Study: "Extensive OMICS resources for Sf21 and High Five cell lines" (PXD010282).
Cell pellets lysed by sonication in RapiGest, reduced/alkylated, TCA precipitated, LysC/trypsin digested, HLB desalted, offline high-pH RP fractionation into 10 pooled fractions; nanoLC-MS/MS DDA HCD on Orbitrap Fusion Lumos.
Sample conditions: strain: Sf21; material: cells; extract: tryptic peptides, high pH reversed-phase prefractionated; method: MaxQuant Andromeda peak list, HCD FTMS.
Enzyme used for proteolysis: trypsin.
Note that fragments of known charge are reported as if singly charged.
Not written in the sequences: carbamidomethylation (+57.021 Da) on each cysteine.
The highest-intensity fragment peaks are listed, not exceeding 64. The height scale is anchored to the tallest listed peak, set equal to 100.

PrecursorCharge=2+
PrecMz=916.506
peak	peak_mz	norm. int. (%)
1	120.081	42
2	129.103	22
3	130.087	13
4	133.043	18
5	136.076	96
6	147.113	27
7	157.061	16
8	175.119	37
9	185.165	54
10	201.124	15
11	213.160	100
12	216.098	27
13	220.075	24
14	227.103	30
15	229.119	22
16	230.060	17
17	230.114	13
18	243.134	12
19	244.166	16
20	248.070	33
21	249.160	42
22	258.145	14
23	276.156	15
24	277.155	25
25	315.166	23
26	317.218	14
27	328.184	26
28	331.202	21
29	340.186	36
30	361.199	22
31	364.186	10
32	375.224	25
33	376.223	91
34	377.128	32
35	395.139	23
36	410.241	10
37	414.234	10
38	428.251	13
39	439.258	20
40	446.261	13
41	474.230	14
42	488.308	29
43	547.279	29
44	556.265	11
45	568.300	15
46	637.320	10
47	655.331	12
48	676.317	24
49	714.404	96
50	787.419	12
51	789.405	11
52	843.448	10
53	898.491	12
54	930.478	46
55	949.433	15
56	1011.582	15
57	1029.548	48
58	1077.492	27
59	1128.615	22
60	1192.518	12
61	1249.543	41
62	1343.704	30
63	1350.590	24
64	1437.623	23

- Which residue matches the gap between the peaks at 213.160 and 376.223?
  The distance between the peaks is 163.063, which fits the residue mass of tyrosine (Y), 163.063.

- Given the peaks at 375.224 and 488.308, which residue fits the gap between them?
  Delta = 113.084; match: leucine or isoleucine (L/I) (residue mass 113.084).

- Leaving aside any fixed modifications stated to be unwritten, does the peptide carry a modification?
  Negative.

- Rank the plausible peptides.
  LVYISQVVSEPEIVEK (99%)

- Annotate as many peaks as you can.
  147.113  y(1)+
276.156  y(2)+
375.224  y(3)+
488.308  y(4)+
714.404  y(6)+
843.448  y(7)+
930.478  y(8)+
1029.548  y(9)+
1128.615  y(10)+
1343.704  y(12)+
213.160  b(2)+
376.223  b(3)+
129.103  y(1)-H2O+
130.087  y(1)-NH3+
258.145  y(2)-H2O+
185.165  a(2)+
201.124  int(IS)
216.098  int(SQ)
227.103  int(EP)
229.119  int(VE)
243.134  int(EI)
249.160  int(YI-CO)
277.155  int(YI)
315.166  int(SQV)
340.186  int(PEI)
364.186  int(YIS)
414.234  int(SQVV)
428.251  int(ISQV)
439.258  int(PEIV)
568.300  int(PEIVE)
136.076  Y immonium